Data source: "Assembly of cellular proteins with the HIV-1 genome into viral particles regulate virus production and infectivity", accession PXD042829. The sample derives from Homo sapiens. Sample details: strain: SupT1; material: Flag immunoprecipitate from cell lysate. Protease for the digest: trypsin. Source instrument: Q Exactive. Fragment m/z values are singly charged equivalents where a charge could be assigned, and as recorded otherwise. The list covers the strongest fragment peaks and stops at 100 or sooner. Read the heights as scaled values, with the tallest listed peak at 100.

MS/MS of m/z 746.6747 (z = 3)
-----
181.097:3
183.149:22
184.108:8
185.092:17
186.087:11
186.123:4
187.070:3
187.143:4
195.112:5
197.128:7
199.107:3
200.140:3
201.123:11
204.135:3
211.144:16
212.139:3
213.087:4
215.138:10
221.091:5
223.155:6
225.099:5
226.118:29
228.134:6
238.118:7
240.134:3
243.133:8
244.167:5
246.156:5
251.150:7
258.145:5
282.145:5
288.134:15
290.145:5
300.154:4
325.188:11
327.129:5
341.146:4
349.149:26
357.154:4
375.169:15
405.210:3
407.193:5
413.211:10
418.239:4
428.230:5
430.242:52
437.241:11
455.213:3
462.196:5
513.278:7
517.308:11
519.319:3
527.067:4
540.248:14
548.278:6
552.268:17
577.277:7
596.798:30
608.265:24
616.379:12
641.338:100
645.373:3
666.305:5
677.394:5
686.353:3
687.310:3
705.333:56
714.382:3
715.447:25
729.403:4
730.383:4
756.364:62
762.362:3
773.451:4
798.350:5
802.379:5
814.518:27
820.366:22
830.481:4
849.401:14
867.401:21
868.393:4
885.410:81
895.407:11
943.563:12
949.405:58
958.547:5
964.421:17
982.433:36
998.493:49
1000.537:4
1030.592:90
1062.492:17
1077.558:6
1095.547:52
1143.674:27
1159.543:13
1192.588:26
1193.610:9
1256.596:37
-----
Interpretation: SPW(kyn)SNKYDPPLEDGAM(ox)PSAR [0.90]
Modified residues: oxidation to kynurenine on W3 and oxidation on M16 | Formula: C96H144N26O34S | Calculated monoisotopic mass: 2237.0059 Da | Error: -1.6 ppm | Explained intensity: 53% | Bonds covered: 13 of 19 | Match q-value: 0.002 | Protein: F-actin-capping protein subunit beta (CAPZB, P47756) | Protein positions: 73-92 | Observed mass: 2237.002 Da | Stretches of unproven order: S1-P2, N5-Y7, G14-A15, P17-S18, A19-R20
Peaks accounted for:
641.338 y_7-64
885.410 y_9-64
756.364 y_8-64
949.405 y_9
705.333 y_7
1095.547 y_11-64
430.242 y_4
998.493 y_10-64
1256.596 y_12
982.433 b_8
820.366 y_8
867.401 b_7
964.421 b_8-18
1062.492 y_10
185.092 b_2
552.268 int PPLED
375.169 b_3
540.248 b_9(2+)
1159.543 y_11
437.241 int PPLE
413.211 y_4-17
577.277 y_5
513.278 y_5-64
462.196 b_4
246.156 y_2
407.193 int KYD
357.154 b_3-18
687.310 b_6-17
455.213 int PLED